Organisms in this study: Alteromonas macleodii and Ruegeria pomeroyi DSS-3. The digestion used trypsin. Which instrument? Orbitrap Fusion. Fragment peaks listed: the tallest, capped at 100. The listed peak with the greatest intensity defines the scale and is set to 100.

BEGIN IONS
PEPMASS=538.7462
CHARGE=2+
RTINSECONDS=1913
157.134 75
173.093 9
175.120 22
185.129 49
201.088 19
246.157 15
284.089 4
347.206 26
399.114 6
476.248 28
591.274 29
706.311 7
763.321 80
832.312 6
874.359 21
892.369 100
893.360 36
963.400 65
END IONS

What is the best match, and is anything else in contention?
LAEGDDETAR, probability 99%

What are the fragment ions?
m/z 157.13: a2
m/z 173.09: internal-TA
m/z 175.12: y1
m/z 185.13: b2
m/z 201.09: internal-AE
m/z 246.16: y2
m/z 347.21: y3
m/z 476.25: y4
m/z 591.27: y5
m/z 763.32: y7
m/z 874.36: y8-H2O
m/z 892.37: y8
m/z 963.40: y9

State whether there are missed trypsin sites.
There are none.

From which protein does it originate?
HemY domain protein (SPO3851, Q5LLS0, Ruegeria pomeroyi), residues 170 to 179.

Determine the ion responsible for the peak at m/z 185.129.
Peak at m/z 185.129, assigned b2: the first 2 residues (LA), charge 1+.

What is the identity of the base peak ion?
m/z 892.369 is y8: the last 8 residues (EGDDETAR), charge 1+.